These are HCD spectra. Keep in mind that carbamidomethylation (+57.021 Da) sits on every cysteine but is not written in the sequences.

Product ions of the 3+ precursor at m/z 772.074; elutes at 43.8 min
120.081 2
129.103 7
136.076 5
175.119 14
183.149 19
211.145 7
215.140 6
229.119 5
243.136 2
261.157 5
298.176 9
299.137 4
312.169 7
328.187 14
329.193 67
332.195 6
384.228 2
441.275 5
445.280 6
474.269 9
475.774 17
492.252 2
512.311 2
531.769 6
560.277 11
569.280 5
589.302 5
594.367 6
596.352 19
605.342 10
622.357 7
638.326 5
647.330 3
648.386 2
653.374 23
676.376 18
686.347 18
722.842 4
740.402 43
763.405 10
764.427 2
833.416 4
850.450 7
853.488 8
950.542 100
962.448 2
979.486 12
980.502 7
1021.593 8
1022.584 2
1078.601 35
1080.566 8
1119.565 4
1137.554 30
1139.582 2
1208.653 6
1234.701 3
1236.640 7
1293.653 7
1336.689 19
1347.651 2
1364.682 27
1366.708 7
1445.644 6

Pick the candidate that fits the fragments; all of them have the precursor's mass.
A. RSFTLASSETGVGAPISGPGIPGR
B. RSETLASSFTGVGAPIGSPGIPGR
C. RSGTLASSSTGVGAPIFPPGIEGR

A
Ion matches (b and y): 21 for A, 17 for B and 2 for C.

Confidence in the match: secure
Labelled peaks:
950.542  y10
329.193  y3
740.402  y8
1078.601  y12
1137.554  b11
1364.682  b14
653.374  y7
596.352  y6
183.149  internal PI-CO
1336.689  a14
676.376  b6
475.774  y10++
175.119  y1
979.486  b9
560.277  b11-H2O++
763.405  b7
605.342  b5
298.176  internal PIS
853.488  y9
1293.653  b13
850.450  b8
211.145  internal PI
312.169  y3-NH3
215.140  internal TL
531.769  b10-H2O++
638.326  b13-H2O++
569.280  b11++
833.416  b8-NH3
299.137  internal SGPG
1234.701  y14
647.330  b13++
120.081  immonium F
492.252  b4
962.448  b9-NH3
1347.651  b14-NH3
648.386  a6